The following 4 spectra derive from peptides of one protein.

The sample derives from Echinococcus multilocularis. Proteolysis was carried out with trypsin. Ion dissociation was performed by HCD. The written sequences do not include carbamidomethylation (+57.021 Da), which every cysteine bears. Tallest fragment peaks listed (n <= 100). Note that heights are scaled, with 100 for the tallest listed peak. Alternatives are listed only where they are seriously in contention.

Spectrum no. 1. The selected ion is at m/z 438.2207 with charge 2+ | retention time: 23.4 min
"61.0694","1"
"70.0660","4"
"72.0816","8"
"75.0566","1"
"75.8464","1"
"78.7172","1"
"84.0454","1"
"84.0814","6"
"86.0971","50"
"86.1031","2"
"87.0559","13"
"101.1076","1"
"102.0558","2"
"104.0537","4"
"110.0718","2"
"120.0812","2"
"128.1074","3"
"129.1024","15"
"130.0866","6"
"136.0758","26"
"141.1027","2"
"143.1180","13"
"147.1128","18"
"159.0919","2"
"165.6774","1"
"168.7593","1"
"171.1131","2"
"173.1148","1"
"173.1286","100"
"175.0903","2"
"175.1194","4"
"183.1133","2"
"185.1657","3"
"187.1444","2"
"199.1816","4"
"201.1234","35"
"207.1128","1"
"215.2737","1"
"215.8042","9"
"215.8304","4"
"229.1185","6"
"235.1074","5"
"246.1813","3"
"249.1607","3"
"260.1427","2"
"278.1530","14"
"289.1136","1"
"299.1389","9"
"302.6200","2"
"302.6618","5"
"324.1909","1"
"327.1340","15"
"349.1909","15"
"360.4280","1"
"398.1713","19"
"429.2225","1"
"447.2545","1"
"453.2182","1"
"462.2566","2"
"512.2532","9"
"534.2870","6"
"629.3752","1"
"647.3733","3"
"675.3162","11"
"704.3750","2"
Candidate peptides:
- SLYYAMK (99%)
Interpreted peaks: 147.1128 = y1, 278.1530 = y2, 349.1909 = y3, 512.2532 = y4, 675.3162 = y5, 201.1234 = b2, 129.1024 = y1-H2O, 130.0866 = y1-NH3, 260.1427 = y2-H2O, 183.1133 = b2-H2O, 173.1286 = a2, 207.1128 = int(YA-CO), 235.1074 = int(YA), 299.1389 = int(YY-CO), 327.1340 = int(YY), 398.1713 = int(YYA), 84.0814 = imm(K-NH3), 86.0971 = imm(L/I), 101.1076 = imm(K), 104.0537 = imm(M), 136.0758 = imm(Y)

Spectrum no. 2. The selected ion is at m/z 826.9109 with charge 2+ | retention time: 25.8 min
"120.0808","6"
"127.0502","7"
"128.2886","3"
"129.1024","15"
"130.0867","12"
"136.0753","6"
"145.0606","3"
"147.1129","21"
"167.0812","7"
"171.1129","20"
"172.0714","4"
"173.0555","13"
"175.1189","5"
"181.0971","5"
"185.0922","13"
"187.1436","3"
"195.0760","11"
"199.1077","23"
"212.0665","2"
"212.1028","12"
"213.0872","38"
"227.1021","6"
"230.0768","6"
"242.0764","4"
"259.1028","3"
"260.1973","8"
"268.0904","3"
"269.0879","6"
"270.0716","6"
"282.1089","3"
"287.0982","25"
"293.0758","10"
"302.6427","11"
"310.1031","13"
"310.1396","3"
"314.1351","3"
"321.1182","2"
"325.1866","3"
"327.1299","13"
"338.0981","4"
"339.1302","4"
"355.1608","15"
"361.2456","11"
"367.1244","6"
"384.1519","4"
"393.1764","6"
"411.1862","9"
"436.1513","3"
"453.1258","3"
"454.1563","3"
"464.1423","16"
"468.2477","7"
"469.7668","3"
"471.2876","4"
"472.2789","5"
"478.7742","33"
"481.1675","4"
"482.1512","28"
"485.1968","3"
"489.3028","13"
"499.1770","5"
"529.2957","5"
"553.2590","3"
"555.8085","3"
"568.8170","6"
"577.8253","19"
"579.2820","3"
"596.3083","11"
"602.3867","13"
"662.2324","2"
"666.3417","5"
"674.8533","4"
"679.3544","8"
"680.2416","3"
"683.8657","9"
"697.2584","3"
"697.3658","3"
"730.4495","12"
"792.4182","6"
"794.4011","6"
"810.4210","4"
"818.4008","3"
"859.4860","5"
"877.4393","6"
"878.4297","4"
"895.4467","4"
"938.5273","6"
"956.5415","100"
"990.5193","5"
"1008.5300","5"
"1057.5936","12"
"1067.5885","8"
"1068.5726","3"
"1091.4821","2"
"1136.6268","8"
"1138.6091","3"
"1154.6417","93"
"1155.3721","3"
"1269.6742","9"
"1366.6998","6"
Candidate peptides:
- GDNPDPTPEQLQTIK (99%)
Interpreted peaks: 147.1129 = y1, 260.1973 = y2, 361.2456 = y3, 489.3028 = y4, 602.3867 = y5, 730.4495 = y6, 859.4860 = y7, 956.5415 = y8, 478.7742 = y8(2+), 1057.5936 = y9, 529.2957 = y9(2+), 1154.6417 = y10, 577.8253 = y10(2+), 1269.6742 = y11, 683.8657 = y12(2+), 173.0555 = b2, 287.0982 = b3, 384.1519 = b4, 499.1770 = b5, 129.1024 = y1-H2O, 130.0867 = y1-NH3, 471.2876 = y4-H2O, 472.2789 = y4-NH3, 938.5273 = y8-H2O, 469.7668 = y8-H2O(2+), 1136.6268 = y10-H2O, 568.8170 = y10-H2O(2+), 674.8533 = y12-H2O(2+), 269.0879 = b3-H2O, 270.0716 = b3-NH3, 367.1244 = b4-NH3, 481.1675 = b5-H2O, 482.1512 = b5-NH3, 145.0606 = a2, 259.1028 = a3, 818.4008 = parent-NH3(2+), 171.1129 = int(PT-CO), 181.0971 = int(PT-H2O), 185.0922 = int(PD-CO), 199.1077 = int(PT), 212.1028 = int(NP), 213.0872 = int(PD), 227.1021 = int(PE), 230.0768 = int(DN), 310.1396 = int(PDP), 314.1351 = int(DPT), 327.1299 = int(DNP), 355.1608 = int(PEQ), 411.1862 = int(PDPT), 468.2477 = int(PEQL), 553.2590 = int(PTPEQ), 596.3083 = int(PEQLQ), 666.3417 = int(PTPEQL)

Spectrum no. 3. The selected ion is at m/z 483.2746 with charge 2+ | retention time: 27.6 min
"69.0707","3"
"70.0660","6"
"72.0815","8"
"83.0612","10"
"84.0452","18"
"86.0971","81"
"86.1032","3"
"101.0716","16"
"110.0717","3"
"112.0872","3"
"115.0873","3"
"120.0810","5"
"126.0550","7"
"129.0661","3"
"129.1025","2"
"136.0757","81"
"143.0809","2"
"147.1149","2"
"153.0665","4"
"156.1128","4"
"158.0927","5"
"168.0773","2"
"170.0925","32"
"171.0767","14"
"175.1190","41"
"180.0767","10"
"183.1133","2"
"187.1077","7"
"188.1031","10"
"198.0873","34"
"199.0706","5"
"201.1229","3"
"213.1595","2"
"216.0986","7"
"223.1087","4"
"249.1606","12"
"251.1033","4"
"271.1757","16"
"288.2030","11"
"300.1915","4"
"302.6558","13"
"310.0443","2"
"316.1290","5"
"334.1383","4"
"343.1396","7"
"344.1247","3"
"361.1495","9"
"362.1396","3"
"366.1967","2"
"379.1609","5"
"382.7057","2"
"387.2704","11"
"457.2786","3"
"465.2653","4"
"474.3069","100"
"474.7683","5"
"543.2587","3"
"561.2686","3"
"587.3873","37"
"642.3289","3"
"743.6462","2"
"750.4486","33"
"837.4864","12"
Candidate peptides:
- QSYISVLR (99%)
Interpreted peaks: 175.1190 = y1, 288.2030 = y2, 387.2704 = y3, 474.3069 = y4, 587.3873 = y5, 750.4486 = y6, 837.4864 = y7, 216.0986 = b2, 379.1609 = b3, 158.0927 = y1-NH3, 271.1757 = y2-NH3, 457.2786 = y4-NH3, 198.0873 = b2-H2O, 199.0706 = b2-NH3, 361.1495 = b3-H2O, 362.1396 = b3-NH3, 561.2686 = b5-H2O, 101.0716 = a1, 188.1031 = a2, 474.7683 = parent-NH3(2+), 183.1133 = int(IS-H2O), 187.1077 = int(SV), 201.1229 = int(IS), 213.1595 = int(VL), 223.1087 = int(SY-CO), 251.1033 = int(SY), 300.1915 = int(ISV), 72.0815 = imm(V), 84.0452 = imm(Q-NH3), 86.0971 = imm(L/I), 112.0872 = imm(R-NH3), 136.0757 = imm(Y)

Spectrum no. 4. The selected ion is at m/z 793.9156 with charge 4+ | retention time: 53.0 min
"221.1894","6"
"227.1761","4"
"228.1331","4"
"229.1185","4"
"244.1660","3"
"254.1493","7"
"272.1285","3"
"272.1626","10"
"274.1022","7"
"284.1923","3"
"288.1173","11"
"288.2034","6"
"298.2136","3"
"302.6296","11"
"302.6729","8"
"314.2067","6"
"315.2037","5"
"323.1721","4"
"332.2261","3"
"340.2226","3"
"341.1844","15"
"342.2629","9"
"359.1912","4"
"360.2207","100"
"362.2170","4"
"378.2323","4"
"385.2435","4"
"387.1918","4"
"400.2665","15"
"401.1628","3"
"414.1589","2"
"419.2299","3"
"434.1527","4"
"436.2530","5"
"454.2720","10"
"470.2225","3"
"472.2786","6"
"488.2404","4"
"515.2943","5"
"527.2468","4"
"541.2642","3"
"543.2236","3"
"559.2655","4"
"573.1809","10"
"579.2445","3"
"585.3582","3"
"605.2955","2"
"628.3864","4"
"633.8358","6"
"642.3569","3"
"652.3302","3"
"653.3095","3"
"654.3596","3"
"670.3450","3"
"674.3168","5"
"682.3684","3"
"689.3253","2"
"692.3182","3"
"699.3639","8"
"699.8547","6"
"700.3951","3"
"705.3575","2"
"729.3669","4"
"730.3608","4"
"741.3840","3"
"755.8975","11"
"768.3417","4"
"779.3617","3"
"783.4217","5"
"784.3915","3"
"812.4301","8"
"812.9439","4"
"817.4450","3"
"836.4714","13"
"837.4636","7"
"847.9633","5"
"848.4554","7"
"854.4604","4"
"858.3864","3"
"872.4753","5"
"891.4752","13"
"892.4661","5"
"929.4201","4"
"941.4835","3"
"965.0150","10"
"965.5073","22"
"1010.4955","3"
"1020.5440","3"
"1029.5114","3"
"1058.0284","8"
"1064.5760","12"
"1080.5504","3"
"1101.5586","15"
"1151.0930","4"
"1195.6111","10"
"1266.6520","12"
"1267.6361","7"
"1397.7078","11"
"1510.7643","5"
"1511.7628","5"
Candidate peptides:
- SLISAISEAVSGEFSALLMAMVEHAIDRPK (99%)
Interpreted peaks: 244.1660 = y2, 400.2665 = y3, 515.2943 = y4, 628.3864 = y5, 836.4714 = y7, 965.5073 = y8, 1064.5760 = y9, 1195.6111 = y10, 1266.6520 = y11, 633.8358 = y11(2+), 1397.7078 = y12, 699.3639 = y12(2+), 1510.7643 = y13, 755.8975 = y13(2+), 812.4301 = y14(2+), 847.9633 = y15(2+), 891.4752 = y16(2+), 965.0150 = y17(2+), 1029.5114 = y18(2+), 1058.0284 = y19(2+), 1101.5586 = y20(2+), 1151.0930 = y21(2+), 314.2067 = b3, 472.2786 = b5, 585.3582 = b6, 872.4753 = b9, 1020.5440 = y18-H2O(2+), 454.2720 = b5-H2O, 783.4217 = b8-H2O, 854.4604 = b9-H2O, 254.1493 = int(ISA-H2O), 272.1626 = int(ISA), 274.1022 = int(SGE), 288.1173 = int(SEA), 298.2136 = int(ALL), 359.1912 = int(SAIS), 385.2435 = int(LISA), 419.2299 = int(FSAL), 1511.7628 = y13+i

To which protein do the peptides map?
Annexin (EmuJ_000193700, A0A087W0H7).

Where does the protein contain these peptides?
SLYYAMK (109-115), QSYISVLR (141-148), GDNPDPTPEQLQTIK (181-195), SLISAISEAVSGEFSALLMAMVEHAIDRPK (256-285).

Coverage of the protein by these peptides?
60 of 354 residues, which is 17%.